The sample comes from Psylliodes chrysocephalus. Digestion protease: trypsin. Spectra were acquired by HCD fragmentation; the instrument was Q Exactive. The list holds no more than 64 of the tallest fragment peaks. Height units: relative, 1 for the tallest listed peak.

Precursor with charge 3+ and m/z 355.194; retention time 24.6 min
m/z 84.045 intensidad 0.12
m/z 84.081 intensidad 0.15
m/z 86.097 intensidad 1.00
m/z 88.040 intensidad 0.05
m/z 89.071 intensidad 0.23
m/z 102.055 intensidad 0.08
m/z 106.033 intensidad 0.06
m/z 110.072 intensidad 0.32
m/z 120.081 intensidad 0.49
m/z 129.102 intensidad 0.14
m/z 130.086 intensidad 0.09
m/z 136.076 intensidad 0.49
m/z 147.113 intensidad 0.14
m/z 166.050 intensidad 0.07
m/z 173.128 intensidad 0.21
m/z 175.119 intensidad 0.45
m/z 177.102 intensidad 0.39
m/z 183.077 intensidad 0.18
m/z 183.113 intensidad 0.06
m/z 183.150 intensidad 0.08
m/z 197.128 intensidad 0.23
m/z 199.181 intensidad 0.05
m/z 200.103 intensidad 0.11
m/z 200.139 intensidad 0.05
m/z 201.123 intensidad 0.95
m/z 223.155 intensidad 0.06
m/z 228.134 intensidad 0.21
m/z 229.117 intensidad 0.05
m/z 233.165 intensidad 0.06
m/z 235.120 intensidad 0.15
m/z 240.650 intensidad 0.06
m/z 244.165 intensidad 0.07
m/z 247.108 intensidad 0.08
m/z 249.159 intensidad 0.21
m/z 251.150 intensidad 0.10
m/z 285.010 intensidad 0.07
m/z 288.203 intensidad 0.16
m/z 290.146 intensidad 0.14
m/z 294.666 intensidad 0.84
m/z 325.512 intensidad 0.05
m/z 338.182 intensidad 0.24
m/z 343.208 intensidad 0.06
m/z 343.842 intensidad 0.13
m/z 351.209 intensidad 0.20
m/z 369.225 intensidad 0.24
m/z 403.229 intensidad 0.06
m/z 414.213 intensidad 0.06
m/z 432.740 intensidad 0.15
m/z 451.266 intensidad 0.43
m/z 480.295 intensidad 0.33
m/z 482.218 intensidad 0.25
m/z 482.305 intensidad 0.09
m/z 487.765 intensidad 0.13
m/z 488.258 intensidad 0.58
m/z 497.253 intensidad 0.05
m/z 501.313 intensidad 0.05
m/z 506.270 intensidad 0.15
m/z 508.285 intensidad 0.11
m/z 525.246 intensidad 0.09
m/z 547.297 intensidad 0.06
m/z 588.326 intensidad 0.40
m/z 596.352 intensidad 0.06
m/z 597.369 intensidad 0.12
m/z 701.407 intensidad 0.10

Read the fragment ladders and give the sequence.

Neutral precursor mass: 1062.560 Da, from m/z 355.194 at charge 3+.

y series, C-terminal end first, starting from the mass of water plus a proton (19.018):
y1 175.119: +156.101 = R
y2 338.182: +163.063 = Y
y3 451.266: +113.084 = L/I
y4 588.326: +137.060 = H
y5 701.407: +113.081 = L/I
MH+ minus the last y ion: 362.16 = residues not identified by this step

These singly charged ions give only part of the sequence: (362.16 Da)LHLYR. Any L could be I.

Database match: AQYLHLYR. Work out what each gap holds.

AQY weighs 362.159, for the gap of 362.16.
Whole peptide: calculated 1062.561 Da, measured 1062.560.

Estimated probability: 99%
Ion assignments: 84.045 Imm-Q-NH3 | 86.097 Imm-L/I | 110.072 Imm-H | 136.076 Imm-Y | 175.119 y1 | 183.077 b2-NH3 | 200.103 b2 | 223.155 int(LH-CO) | 251.150 int(LH) | 294.666 y4(2+) | 338.182 y2 | 351.209 y5(2+) | 414.213 int(YLH) | 432.740 y6(2+) | 451.266 y3 | 488.258 y7-NH3(2+) | 588.326 y4 | 701.407 y5